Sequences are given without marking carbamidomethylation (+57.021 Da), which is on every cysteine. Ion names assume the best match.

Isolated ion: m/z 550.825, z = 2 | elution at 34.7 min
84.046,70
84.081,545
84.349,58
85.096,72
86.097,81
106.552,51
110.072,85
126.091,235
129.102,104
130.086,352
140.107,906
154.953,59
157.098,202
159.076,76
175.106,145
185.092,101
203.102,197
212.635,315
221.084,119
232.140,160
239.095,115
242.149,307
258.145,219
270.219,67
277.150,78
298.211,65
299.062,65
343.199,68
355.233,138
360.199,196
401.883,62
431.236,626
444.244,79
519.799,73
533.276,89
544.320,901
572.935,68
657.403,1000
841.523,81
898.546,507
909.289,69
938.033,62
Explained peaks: 232.14: y2 +GR, 360.20: y3 +Q, 431.24: y4 +A, 544.32: y5 +I, 657.40: y6 +L, 841.52: y7 +K[+56.0262], 898.55: y8 +G, 203.10: b2 +TT, 444.24: b4 +GK[+56.0262], 185.09: b2-H2O, 175.11: a2, 159.08: internal TG, 242.15: internal GK[+56.0262], 270.22: internal K[+56.0262]L-CO, 298.21: internal K[+56.0262]L, 343.20: internal TGK[+56.0262], 355.23: internal GK[+56.0262]L, 84.05: Q-NH3 immonium, 86.10: L/I immonium
Likeliest peptide: TTGK[+56.0262]LIAQGR
How sure: good
Other candidates: none
Modifications: propionylation on K4
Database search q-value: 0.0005
Precursor neutral mass: 1099.635 Da
Residues the ladder does not order: G9-R10

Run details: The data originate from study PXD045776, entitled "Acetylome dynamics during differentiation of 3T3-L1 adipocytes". The analysed material came from Mus musculus. Enzyme used for proteolysis: trypsin. Acquisition instrument: Q Exactive HF.